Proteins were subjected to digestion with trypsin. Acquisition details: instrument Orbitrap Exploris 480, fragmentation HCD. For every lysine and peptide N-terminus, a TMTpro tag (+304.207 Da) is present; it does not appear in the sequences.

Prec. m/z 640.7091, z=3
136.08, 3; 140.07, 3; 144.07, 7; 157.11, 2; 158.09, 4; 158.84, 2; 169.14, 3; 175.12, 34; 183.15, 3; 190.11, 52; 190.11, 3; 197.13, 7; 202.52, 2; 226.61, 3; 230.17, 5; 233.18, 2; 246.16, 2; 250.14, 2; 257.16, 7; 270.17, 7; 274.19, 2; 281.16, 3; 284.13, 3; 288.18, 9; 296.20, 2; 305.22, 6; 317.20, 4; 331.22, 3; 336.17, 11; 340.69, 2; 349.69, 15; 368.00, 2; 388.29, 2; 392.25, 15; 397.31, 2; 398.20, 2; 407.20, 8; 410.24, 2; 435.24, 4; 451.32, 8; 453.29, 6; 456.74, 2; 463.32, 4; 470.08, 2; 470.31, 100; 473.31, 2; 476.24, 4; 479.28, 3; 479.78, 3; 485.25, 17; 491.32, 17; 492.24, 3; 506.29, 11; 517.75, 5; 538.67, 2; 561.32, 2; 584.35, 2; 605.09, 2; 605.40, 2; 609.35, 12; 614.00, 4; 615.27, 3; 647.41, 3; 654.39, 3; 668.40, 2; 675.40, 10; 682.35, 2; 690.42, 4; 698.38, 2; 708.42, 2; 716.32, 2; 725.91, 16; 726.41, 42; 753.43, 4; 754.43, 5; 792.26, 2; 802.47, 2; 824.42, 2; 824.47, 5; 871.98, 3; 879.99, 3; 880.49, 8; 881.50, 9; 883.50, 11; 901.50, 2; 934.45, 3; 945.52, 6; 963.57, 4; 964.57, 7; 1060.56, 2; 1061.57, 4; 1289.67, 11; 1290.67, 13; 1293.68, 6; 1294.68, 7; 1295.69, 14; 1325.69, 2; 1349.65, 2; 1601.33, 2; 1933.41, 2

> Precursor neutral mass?
With 1.00728 as the proton mass, (m/z − 1.00728) × 3 = 1919.105 Da.

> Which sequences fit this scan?
SNPPTRPLPADPVVR
Posterior probability: 0.99

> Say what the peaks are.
[(157.11, "y1-H2O"), (158.09, "y1-NH3"), (175.12, "y1"), (257.16, "y2-NH3"), (274.19, "y2"), (284.13, "PAD internal"), (296.20, "PVV internal"), (305.22, "intact tag"), (392.25, "b1"), (453.29, "y4-NH3"), (470.31, "y4"), (479.28, "b6++"), (479.78, "b6++ 13C"), (506.29, "b2"), (584.35, "b8++"), (668.40, "b10++"), (725.91, "b11++"), (753.43, "y7"), (963.57, "y9")]

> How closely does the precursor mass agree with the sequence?
m/z calculated: 640.7044. Resulting error: +7.4 ppm.

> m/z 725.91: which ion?
Ion b11++ is the peak at m/z 725.91: the first 11 residues (SNPPTRPLPAD), charge 2+.